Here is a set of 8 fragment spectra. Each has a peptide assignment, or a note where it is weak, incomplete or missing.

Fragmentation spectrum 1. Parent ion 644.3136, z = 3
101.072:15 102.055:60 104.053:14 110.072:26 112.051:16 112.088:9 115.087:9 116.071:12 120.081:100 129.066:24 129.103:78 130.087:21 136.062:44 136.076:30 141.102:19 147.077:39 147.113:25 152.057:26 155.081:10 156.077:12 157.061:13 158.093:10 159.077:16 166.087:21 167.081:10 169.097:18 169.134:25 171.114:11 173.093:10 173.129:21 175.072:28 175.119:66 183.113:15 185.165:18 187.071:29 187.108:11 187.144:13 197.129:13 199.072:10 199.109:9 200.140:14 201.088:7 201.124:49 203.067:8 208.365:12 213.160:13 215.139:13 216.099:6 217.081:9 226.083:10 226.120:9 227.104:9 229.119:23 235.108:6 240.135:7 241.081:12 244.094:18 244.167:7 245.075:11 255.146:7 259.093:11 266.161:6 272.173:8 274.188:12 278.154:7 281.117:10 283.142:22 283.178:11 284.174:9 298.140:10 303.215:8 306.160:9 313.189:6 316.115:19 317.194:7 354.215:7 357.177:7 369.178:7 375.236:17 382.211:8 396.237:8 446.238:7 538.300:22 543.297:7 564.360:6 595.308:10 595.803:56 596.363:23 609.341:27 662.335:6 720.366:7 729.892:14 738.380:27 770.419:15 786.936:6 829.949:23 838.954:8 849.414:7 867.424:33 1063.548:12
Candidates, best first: {"SSSIIRGS[Phospho]PVEEAYTVR": "98%"}
Modified residues: phosphorylation on S8
Monoisotopic mass: 1929.9197 Da
Mass error: -0.4 ppm
What each peak is: 175.119 = y1; 274.188 = y2; 375.236 = y3; 538.300 = y4; 609.341 = y5; 738.380 = y6; 867.424 = y7; 1063.548 = y9; 175.072 = b2; 158.093 = y1-NH3; 720.366 = y6-H2O; 849.414 = y7-H2O; 729.892 = y13-H3PO4++; 829.949 = y15-H3PO4++; 157.061 = b2-H2O; 244.094 = b3-H2O; 357.177 = b4-H2O; 770.419 = b8-H3PO4; 147.077 = a2; 102.055 = imm. E; 112.088 = imm. R-NH3; 136.076 = imm. Y

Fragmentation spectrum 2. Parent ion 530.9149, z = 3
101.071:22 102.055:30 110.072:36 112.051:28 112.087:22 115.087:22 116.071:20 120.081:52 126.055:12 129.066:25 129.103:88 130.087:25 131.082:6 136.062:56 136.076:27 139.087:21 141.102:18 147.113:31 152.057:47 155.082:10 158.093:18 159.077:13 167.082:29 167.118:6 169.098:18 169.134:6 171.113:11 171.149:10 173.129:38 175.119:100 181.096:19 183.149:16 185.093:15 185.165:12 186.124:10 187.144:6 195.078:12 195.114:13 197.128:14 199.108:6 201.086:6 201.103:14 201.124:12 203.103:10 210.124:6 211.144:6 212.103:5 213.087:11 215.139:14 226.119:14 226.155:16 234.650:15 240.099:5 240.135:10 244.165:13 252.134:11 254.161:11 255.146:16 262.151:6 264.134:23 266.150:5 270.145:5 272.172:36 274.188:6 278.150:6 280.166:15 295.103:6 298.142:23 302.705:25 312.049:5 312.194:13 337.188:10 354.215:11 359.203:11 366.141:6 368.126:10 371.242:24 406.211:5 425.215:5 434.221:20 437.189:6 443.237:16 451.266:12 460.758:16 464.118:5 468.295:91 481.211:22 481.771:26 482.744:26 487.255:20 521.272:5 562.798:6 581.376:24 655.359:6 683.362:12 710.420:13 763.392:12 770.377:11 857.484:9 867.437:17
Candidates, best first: {"QGS[Phospho]GAAGGSGAELPPVR": "85%"}
Modified residues: phosphorylation on S3
Monoisotopic mass: 1589.7199 Da
Mass error: +1.9 ppm
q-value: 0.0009
What each peak is: 175.119 = y1; 274.188 = y2; 371.242 = y3; 186.124 = y3++; 468.295 = y4; 234.650 = y4++; 581.376 = y5; 710.420 = y6; 354.215 = y3-NH3; 451.266 = y4-NH3; 464.118 = b5-NH3; 101.071 = a1; 158.093 = a2; 102.055 = imm. E; 112.087 = imm. R-NH3

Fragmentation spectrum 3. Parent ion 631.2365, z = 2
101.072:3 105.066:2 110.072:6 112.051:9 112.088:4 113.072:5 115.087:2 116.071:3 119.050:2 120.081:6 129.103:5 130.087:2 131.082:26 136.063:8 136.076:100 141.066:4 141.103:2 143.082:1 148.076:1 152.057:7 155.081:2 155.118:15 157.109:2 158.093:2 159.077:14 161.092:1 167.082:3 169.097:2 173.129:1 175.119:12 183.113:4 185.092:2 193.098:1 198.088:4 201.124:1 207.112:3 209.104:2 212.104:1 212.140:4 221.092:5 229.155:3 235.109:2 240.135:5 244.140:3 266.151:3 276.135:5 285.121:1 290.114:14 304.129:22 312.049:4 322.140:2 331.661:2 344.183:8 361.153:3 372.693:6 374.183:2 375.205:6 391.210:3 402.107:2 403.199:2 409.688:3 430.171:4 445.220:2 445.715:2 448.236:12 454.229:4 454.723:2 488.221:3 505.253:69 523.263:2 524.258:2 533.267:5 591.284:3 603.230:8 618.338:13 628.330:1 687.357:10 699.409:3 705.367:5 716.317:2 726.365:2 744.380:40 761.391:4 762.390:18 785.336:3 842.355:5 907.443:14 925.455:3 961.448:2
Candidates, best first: {"S[Phospho]AYGSIGGFS[Phospho]R": "99%"}
Modified residues: phosphorylation on S1 and phosphorylation on S10
Monoisotopic mass: 1260.4577 Da
Mass error: +0.6 ppm
What each peak is: 175.119 = y1; 603.230 = y5; 716.317 = y6; 402.107 = b3; 157.109 = y1-H2O; 158.093 = y1-NH3; 244.140 = y2-H3PO4; 391.210 = y3-H3PO4; 448.236 = y4-H3PO4; 505.253 = y5-H3PO4; 618.338 = y6-H3PO4; 705.367 = y7-H3PO4; 785.336 = y7-H2O; 762.390 = y8-H3PO4; 842.355 = y8-H2O; 925.455 = y9-H3PO4; 141.066 = b2-H3PO4; 304.129 = b3-H3PO4; 361.153 = b4-H3PO4; 173.129 = int SI-CO; 183.113 = int SI-H2O; 193.098 = int YG-CO; 201.124 = int SI; 207.112 = int AY-CO; 221.092 = int YG; 235.109 = int AY; 375.205 = int IGGF; 112.088 = imm. R-NH3; 120.081 = imm. F; 136.076 = imm. Y

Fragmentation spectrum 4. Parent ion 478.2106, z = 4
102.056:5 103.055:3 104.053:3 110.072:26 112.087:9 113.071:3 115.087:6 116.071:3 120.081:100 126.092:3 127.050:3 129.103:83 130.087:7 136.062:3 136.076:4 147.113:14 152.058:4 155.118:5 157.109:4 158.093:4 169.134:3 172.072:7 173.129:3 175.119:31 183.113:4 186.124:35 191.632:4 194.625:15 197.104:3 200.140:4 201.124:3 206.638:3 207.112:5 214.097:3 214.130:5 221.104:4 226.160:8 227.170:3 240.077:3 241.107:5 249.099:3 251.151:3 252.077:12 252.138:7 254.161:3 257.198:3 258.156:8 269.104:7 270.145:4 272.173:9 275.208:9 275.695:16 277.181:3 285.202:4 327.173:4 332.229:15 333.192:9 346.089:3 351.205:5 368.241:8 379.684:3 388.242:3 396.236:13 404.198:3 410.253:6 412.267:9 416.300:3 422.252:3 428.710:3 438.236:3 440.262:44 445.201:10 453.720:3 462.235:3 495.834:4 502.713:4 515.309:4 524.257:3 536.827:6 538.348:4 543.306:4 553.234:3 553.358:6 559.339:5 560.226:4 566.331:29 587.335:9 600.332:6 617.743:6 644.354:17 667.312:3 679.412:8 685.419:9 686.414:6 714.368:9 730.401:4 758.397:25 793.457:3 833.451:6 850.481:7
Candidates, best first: {"RKPPVDDDMAS[Phospho]DDGRR": "90%"}
Modified residues: phosphorylation on S11
Monoisotopic mass: 1908.8149 Da
Mass error: -0.9 ppm
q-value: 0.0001
What each peak is: 175.119 = y1; 388.242 = y3; 194.625 = y3++; 130.087 = y3+++; 252.138 = y4++; 285.202 = b2; 191.632 = b3++; 270.145 = b7+++; 462.235 = b8++; 157.109 = y1-H2O; 158.093 = y1-NH3; 379.684 = y7-H3PO4++; 445.201 = y8-H3PO4++; 502.713 = y9-H3PO4++; 560.226 = y10-H3PO4++; 617.743 = y11-H3PO4++; 453.720 = parent-H3PO4++++; 104.053 = imm. M; 112.087 = imm. R-NH3

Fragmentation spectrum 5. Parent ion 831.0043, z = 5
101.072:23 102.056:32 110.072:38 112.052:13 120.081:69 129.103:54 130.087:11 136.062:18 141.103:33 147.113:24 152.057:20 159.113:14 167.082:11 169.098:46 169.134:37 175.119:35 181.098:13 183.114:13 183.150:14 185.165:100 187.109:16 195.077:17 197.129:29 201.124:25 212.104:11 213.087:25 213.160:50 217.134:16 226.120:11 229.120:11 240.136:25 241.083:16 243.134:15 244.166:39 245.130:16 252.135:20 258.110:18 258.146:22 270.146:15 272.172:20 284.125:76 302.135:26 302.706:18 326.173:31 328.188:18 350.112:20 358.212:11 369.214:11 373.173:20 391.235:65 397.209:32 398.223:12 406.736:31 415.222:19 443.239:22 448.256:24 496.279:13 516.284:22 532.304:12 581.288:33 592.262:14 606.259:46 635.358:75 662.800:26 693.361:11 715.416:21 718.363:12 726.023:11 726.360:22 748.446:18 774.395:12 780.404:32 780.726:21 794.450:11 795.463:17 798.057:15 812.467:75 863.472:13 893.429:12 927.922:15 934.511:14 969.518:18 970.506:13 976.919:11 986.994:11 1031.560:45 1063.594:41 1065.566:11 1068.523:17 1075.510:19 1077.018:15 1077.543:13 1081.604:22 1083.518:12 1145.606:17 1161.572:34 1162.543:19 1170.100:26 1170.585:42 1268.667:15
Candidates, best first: {"IVDSVAPGDSASHAGIES[Phospho]PSHSQLGGIQEVNPADIPFPFK": "40%", "IVDSVAPGDS[Phospho]ASHAGIESPSHSQLGGIQEVNPADIPFPFK": "15%", "IVDSVAPGDSAS[Phospho]HAGIESPSHSQLGGIQEVNPADIPFPFK": "15%", "IVDSVAPGDSASHAGIESPS[Phospho]HSQLGGIQEVNPADIPFPFK": "5%"}
What each peak is (first sequence): 147.113 = y1; 391.235 = y3; 635.358 = y5; 748.446 = y6; 863.472 = y7; 934.511 = y8; 1031.560 = y9; 516.284 = y9++; 1145.606 = y10; 213.160 = b2; 328.188 = b3; 415.222 = b4; 129.103 = y1-H2O; 130.087 = y1-NH3; 397.209 = b4-H2O; 496.279 = b5-H2O; 185.165 = a2; 226.120 = int APG; 240.136 = int SVA-H2O; 258.146 = int SVA; 284.125 = int PAD; 302.135 = int VDS; 326.173 = int DIP; 358.212 = int IPF; 373.173 = int DSVA; 101.072 = imm. Q; 102.056 = imm. E; 110.072 = imm. H; 120.081 = imm. F

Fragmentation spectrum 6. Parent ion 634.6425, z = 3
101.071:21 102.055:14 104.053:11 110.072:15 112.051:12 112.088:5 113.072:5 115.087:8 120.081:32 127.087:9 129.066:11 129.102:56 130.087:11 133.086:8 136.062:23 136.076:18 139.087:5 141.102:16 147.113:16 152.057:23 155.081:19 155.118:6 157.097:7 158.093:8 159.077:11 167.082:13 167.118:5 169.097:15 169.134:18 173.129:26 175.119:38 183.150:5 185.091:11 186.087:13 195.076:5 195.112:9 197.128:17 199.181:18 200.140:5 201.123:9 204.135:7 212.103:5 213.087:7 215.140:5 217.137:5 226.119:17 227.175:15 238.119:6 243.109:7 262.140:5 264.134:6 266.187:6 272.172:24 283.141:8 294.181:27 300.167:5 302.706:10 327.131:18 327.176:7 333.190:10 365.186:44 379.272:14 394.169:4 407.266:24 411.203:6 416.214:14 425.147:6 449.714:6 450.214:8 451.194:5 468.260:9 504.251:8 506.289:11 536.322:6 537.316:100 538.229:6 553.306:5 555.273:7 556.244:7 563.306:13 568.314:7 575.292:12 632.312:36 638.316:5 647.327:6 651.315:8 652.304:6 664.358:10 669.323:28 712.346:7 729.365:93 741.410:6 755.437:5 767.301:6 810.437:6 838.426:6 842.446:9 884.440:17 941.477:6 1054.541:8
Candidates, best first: {"S[Phospho]NSDLGLPPVIPGAGNGTR": "80%", "SNS[Phospho]DLGLPPVIPGAGNGTR": "20%"}
What each peak is (first sequence): 175.119 = y1; 333.190 = y3; 504.251 = y5; 575.292 = y6; 632.312 = y7; 729.365 = y8; 365.186 = y8++; 842.446 = y9; 568.314 = y12++; 767.301 = b7; 158.093 = y1-NH3; 712.346 = y8-NH3; 556.244 = b6-H3PO4; 669.323 = b7-H3PO4; 186.087 = int GAG; 226.119 = int PGA; 243.109 = int AGN; 283.141 = int PGAG; 294.181 = int PPV; 407.266 = int LPPV; 112.088 = imm. R-NH3

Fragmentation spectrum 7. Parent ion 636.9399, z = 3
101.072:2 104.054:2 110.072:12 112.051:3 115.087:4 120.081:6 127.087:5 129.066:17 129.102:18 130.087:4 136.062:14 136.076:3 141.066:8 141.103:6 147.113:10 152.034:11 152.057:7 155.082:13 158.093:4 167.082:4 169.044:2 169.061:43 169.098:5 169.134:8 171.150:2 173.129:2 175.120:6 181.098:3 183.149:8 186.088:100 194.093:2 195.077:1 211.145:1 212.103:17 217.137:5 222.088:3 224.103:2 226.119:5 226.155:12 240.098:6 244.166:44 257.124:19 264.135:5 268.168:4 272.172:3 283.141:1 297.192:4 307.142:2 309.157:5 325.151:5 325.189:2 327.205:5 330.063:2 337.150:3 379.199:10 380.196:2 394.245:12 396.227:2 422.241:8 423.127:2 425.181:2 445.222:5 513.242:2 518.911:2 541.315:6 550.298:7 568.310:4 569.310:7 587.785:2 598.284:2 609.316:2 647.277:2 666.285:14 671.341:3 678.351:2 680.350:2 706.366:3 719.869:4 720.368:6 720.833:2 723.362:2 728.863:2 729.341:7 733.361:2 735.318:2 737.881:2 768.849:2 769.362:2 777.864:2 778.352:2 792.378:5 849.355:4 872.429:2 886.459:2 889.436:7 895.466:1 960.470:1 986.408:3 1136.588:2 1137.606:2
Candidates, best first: {"GQAPGGPIFHNS[Phospho]PGST[Phospho]PK": "95%", "GQAPGGPIFHNS[Phospho]PGS[Phospho]TPK": "5%"}
Modified residues: phosphorylation on S12 and phosphorylation on T16
Monoisotopic mass: 1907.7968 Da
Mass error: +0.5 ppm
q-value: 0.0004
What each peak is (first sequence): 147.113 = y1; 244.166 = y2; 425.181 = y3; 666.285 = y6; 186.088 = b2; 257.124 = b3; 678.351 = b8; 129.102 = y1-H2O; 130.087 = y1-NH3; 226.155 = y2-H2O; 327.205 = y3-H3PO4; 568.310 = y6-H3PO4; 735.318 = y7-H3PO4; 849.355 = y8-H3PO4; 986.408 = y9-H3PO4; 729.341 = y14-H3PO4++; 777.864 = y15-H3PO4++; 169.061 = b2-NH3; 240.098 = b3-NH3; 337.150 = b4-NH3; 158.093 = a2; 127.087 = int PG-CO; 141.103 = int AP-CO; 155.082 = int PG; 169.098 = int AP; 183.149 = int PI-CO; 211.145 = int PI; 212.103 = int PGG; 226.119 = int APG; 268.168 = int GPI; 283.141 = int APGG; 309.157 = int PGGP; 325.189 = int GGPI; 422.241 = int PGGPI; 423.127 = int PGST[Phospho]; 569.310 = int PGGPIF; 609.316 = int PIFHN; 101.072 = imm. Q; 110.072 = imm. H; 120.081 = imm. F

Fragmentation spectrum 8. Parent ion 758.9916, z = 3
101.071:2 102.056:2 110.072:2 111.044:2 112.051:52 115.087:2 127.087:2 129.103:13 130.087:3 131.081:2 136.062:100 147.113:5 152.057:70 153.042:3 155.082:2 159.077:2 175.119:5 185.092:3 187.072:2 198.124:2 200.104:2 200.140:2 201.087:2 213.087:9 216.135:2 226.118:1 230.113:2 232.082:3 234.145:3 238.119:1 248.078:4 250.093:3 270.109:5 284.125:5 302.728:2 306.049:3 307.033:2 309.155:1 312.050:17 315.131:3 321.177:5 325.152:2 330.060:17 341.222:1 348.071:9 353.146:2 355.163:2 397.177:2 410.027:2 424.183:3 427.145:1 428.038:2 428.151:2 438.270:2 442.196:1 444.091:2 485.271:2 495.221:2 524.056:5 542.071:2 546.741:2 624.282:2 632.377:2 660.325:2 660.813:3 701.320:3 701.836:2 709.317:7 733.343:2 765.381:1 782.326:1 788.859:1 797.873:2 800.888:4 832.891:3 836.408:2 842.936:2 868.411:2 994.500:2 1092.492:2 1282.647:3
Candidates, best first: {"TGPDAAAQGM[Oxidation]GGGARGS[Phospho]ISSESSK": "75%", "TGPDAAAQGM[Oxidation]GGGARGSIS[Phospho]SESSK": "5%"}
What each peak is (first sequence): 147.113 = y1; 234.145 = y2; 321.177 = y3; 624.282 = y6; 782.326 = y16++; 159.077 = b2; 442.196 = b5; 129.103 = y1-H2O; 130.087 = y1-NH3; 216.135 = y2-H2O; 733.343 = y16-H3PO4++; 832.891 = y18-H3PO4++; 868.411 = y19-H3PO4++; 238.119 = b3-H2O; 353.146 = b4-H2O; 424.183 = b5-H2O; 495.221 = b6-H2O; 131.081 = a2; 101.071 = imm. Q; 102.056 = imm. E

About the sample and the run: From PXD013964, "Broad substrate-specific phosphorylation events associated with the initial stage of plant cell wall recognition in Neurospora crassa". The sample was prepared from Neurospora crassa. Cleaved with trypsin. Instrument: Q Exactive.